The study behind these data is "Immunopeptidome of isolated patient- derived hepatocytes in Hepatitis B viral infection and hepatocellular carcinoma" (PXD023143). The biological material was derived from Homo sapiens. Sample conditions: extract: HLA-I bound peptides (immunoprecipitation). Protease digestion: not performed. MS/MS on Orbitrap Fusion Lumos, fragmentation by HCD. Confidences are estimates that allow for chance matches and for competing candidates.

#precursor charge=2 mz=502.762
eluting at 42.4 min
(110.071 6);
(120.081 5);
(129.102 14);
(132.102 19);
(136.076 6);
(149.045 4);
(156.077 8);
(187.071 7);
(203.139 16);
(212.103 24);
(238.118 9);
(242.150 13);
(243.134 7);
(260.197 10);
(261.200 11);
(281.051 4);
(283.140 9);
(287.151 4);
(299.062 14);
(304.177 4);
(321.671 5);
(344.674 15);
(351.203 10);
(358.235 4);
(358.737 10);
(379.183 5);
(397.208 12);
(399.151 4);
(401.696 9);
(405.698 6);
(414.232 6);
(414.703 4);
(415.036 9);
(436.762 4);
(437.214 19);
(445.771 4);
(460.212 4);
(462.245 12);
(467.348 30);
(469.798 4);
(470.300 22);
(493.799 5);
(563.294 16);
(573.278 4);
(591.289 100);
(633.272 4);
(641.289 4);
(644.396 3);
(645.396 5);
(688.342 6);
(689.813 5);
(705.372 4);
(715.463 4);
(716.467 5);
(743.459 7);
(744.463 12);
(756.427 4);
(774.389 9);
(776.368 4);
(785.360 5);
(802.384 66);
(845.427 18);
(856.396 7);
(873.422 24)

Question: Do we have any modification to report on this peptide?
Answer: Nope.

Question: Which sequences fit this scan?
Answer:
1. FRSAEPNAL: 0.99

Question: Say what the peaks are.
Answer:
- 120.08: Imm-F
- 132.10: y1+
- 203.14: y2+
- 212.10: internal PN
- 283.14: internal PNA
- 287.15: b2-NH3+
- 304.18: b2+
- 344.67: b6++
- 397.21: y4-NH3+
- 401.70: b7++
- 414.23: y4+
- 437.21: b8++
- 462.25: b4+
- 563.29: a5+
- 573.28: b5-H2O+
- 591.29: b5+
- 688.34: b6+
- 774.39: a7+
- 785.36: b7-NH3+
- 802.38: b7+
- 845.43: a8+
- 856.40: b8-NH3+
- 873.42: b8+

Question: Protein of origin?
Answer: NCK-interacting protein with SH3 domain (NCKIPSD, Q9NZQ3), residues 8 to 16.